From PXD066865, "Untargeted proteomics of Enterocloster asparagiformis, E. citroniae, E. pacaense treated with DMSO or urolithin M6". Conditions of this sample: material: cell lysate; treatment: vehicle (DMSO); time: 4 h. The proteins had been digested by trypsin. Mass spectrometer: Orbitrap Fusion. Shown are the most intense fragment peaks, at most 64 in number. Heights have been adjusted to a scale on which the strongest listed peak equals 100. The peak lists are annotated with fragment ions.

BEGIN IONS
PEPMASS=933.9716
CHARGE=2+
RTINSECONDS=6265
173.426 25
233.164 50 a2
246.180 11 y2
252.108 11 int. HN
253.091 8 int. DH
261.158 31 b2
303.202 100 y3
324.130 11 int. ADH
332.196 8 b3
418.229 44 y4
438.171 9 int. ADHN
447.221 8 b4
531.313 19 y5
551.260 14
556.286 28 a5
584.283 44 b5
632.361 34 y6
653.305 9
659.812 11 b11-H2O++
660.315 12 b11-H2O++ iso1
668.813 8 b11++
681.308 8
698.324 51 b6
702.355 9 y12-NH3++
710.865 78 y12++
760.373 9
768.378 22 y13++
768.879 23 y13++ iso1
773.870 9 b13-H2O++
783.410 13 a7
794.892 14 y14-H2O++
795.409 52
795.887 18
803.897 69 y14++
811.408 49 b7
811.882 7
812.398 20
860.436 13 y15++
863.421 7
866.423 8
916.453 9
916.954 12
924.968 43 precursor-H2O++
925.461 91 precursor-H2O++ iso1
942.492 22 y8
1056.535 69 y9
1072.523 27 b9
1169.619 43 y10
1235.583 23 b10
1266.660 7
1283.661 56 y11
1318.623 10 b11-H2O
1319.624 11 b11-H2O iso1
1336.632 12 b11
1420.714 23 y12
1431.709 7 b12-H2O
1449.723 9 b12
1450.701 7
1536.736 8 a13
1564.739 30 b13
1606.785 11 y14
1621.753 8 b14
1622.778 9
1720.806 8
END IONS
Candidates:
#1 FIADHNINFYTIDGVK (prob. 99%)
Modifications: none
Precursor error: -1.4 ppm
Share of listed intensity explained: 85%
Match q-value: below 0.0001
Neutral mass: 1865.929 Da
Order not shown by the fragments: V15-K16